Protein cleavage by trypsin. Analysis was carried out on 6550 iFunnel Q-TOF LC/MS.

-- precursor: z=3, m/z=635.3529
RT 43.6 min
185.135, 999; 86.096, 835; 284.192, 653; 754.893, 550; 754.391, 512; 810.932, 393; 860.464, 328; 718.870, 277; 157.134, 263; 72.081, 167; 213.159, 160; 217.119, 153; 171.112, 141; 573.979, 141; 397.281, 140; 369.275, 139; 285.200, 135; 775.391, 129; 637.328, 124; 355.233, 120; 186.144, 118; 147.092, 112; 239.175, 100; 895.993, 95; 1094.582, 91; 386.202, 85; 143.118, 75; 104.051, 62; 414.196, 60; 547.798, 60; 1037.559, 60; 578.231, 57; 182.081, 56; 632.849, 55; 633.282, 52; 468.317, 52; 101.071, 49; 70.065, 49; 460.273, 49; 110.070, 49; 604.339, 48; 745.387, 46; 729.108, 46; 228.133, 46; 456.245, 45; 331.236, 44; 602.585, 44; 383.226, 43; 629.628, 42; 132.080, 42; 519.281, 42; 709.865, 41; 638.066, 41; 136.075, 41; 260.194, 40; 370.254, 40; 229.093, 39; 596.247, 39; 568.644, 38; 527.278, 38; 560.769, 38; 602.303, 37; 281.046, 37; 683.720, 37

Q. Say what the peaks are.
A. y2 = 260.194; y3 = 331.236; y4 = 460.273; y9 = 1037.559; y9 2+ = 519.281; y10 = 1094.582; y10 2+ = 547.798; y11 2+ = 604.339; y12 2+ = 632.849; y14 2+ = 718.870; y15 2+ = 754.391; y16 2+ = 810.932; y17 2+ = 860.464; y17 3+ = 573.979; y18 2+ = 895.993; b3 = 284.192; b4 = 397.281; b5 = 468.317; y14-H2O 2+ = 709.865; y15-H2O 2+ = 745.387; a2 = 157.134; int AV-CO = 143.118; int AV = 171.112; int VL = 213.159; int GIG = 228.133; int AVLA = 355.233; P immonium = 70.065; V immonium = 72.081; L/I immonium = 86.096; H immonium = 110.070; y15 2+ M+1 = 754.893

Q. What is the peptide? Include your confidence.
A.
1) IAVLAGDGIGPEITHEALK (prob. 99%)